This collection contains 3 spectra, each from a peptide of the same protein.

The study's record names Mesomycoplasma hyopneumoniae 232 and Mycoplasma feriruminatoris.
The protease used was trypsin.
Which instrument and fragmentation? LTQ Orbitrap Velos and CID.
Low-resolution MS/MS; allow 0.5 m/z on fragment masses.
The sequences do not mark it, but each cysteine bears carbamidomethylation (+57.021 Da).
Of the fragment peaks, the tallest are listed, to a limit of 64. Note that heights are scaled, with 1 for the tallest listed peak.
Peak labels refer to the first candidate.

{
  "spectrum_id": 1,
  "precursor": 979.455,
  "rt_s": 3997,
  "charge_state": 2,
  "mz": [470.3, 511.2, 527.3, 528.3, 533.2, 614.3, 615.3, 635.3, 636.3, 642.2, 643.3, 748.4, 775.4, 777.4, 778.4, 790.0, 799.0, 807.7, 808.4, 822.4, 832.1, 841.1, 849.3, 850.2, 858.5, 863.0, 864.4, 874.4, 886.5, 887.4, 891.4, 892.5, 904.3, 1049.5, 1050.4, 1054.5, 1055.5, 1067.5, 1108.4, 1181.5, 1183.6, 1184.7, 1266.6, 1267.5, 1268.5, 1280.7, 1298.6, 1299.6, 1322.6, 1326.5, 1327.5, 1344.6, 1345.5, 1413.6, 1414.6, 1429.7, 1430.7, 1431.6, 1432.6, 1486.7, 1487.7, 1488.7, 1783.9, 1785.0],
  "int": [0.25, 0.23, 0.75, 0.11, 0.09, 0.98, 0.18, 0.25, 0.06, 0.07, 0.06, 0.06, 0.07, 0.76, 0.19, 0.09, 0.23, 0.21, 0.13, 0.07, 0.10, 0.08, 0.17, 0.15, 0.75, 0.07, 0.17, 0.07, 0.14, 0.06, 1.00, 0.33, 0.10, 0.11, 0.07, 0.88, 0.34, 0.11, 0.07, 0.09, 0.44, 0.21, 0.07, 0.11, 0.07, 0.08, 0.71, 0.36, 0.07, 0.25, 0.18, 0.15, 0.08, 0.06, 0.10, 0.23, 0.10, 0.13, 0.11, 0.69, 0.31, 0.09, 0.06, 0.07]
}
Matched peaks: [(470.3, "y4"), (527.3, "y5 +G"), (614.3, "y6 +S"), (777.4, "y7 +Y"), (891.4, "y8 +N"), (1054.5, "y9 +Y"), (1183.6, "y10 +E"), (1298.6, "y11 +D"), (1429.7, "y12 +M"), (1486.7, "y13 +G"), (858.5, "y15^2+ +TQ"), (775.4, "b7"), (904.3, "b8 +E"), (1067.5, "b9 +Y"), (1181.5, "b10 +N"), (1344.6, "b11 +Y"), (1431.6, "b12 +S"), (1783.9, "b16"), (874.4, "y8-17"), (1280.7, "y11-18"), (799.0, "y14-18^2+"), (511.2, "b5-18"), (642.2, "b6-18"), (886.5, "b8-18"), (1049.5, "b9-18"), (1326.5, "b11-18"), (1413.6, "b12-18"), (1414.6, "b12-17"), (528.3, "y5 M+1"), (615.3, "y6 M+1"), (778.4, "y7 M+1"), (892.5, "y8 M+1"), (1055.5, "y9 M+1"), (1184.7, "y10 M+1"), (1299.6, "y11 M+1"), (1345.5, "b11 M+1"), (1430.7, "y12 M+1"), (1432.6, "b12 M+1"), (1487.7, "y13 M+1"), (1785.0, "b16 M+1")]
Suggested sequence: EITQGMDEYNYSGPVVR [0.99]

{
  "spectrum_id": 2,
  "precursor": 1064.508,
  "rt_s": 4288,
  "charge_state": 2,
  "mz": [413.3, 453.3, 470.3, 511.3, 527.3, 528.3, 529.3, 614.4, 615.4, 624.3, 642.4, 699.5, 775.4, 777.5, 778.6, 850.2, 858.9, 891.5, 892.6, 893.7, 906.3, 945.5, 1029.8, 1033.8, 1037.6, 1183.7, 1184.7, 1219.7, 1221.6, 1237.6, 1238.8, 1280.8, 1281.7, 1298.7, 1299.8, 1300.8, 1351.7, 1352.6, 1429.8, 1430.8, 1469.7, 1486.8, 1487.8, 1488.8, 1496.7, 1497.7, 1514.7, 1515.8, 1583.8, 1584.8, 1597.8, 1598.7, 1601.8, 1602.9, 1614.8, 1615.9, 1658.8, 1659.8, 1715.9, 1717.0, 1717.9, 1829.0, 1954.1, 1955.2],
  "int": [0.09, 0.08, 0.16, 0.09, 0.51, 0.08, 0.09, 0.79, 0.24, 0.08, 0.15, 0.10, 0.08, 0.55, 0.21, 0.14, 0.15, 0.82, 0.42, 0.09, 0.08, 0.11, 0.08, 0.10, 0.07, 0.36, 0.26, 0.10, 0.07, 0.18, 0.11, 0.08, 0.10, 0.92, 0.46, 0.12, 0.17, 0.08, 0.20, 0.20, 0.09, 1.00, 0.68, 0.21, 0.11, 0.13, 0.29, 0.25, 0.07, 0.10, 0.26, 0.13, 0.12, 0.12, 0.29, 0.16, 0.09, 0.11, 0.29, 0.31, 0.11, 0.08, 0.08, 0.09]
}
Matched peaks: [(470.3, "y4"), (527.3, "y5 +G"), (614.4, "y6 +S"), (777.5, "y7 +Y"), (891.5, "y8 +N"), (1183.7, "y10 +EY"), (1298.7, "y11 +D"), (1429.8, "y12 +M"), (1486.8, "y13 +G"), (1614.8, "y14 +Q"), (1715.9, "y15 +T"), (1829.0, "y16 +I"), (413.3, "b4"), (642.4, "b6 +TQ"), (699.5, "b7 +G"), (945.5, "b9 +MD"), (1237.6, "b11 +EY"), (1351.7, "b12 +N"), (1514.7, "b13 +Y"), (1601.8, "b14 +S"), (1658.8, "b15 +G"), (453.3, "y4-17"), (1037.6, "y9-17"), (1280.8, "y11-18"), (1281.7, "y11-17"), (1469.7, "y13-17"), (1597.8, "y14-17"), (624.3, "b6-18"), (1219.7, "b11-18"), (1496.7, "b13-18"), (1497.7, "b13-17"), (1583.8, "b14-18"), (528.3, "y5 M+1"), (615.4, "y6 M+1"), (778.6, "y7 M+1"), (892.6, "y8 M+1"), (1184.7, "y10 M+1"), (1238.8, "b11 M+1"), (1299.8, "y11 M+1"), (1352.6, "b12 M+1"), (1430.8, "y12 M+1"), (1487.8, "y13 M+1"), (1515.8, "b13 M+1"), (1598.7, "y14-17 M+1"), (1602.9, "b14 M+1"), (1615.9, "y14 M+1"), (1659.8, "b15 M+1"), (1717.0, "y15 M+1")]
Suggested sequence: VAEITQGMDEYNYSGPVVR [0.99]

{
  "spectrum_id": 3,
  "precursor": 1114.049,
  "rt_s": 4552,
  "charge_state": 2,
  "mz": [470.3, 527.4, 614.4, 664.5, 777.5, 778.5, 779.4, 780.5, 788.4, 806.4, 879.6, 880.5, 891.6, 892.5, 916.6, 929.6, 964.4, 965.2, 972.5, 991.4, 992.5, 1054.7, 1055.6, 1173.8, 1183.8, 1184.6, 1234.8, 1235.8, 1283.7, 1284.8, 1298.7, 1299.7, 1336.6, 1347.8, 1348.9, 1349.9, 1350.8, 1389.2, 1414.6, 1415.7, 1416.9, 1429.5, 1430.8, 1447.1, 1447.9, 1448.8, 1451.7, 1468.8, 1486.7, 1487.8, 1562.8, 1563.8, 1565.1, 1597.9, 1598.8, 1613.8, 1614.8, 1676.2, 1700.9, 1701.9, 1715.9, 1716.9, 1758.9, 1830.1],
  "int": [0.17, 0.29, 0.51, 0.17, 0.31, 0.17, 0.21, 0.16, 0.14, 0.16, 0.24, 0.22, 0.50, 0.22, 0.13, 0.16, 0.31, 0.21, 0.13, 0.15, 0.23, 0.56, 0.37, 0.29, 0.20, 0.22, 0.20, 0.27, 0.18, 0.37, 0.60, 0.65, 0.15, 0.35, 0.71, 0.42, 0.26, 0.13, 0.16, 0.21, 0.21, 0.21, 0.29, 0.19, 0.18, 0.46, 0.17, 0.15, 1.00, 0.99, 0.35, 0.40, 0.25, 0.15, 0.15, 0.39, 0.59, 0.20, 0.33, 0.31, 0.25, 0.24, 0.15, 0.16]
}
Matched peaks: [(470.3, "y4"), (527.4, "y5 +G"), (614.4, "y6 +S"), (777.5, "y7 +Y"), (891.6, "y8 +N"), (1054.7, "y9 +Y"), (1183.8, "y10 +E"), (1298.7, "y11 +D"), (1429.5, "y12 +M"), (1486.7, "y13 +G"), (1614.8, "y14 +Q"), (1715.9, "y15 +T"), (929.6, "b9"), (1173.8, "b11 +DE"), (1336.6, "b12 +Y"), (1613.8, "b14 +NY"), (1700.9, "b15 +S"), (1468.8, "y13-18"), (1597.9, "y14-17"), (778.5, "y7 M+1"), (892.5, "y8 M+1"), (1055.6, "y9 M+1"), (1487.8, "y13 M+1"), (1598.8, "y14-17 M+1"), (1701.9, "b15 M+1"), (1716.9, "y15 M+1")]
Suggested sequence: VVAEITQGMDEYNYSGPVVR [0.90]

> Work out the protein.
Phosphotriesterase-related protein (mhp389, Q600R5, Mesomycoplasma hyopneumoniae).

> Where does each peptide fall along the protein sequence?
VVAEITQGMDEYNYSGPVVR (122-141), VAEITQGMDEYNYSGPVVR (123-141), EITQGMDEYNYSGPVVR (125-141).

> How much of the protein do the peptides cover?
Covered: 20 of 350 residues = 6%.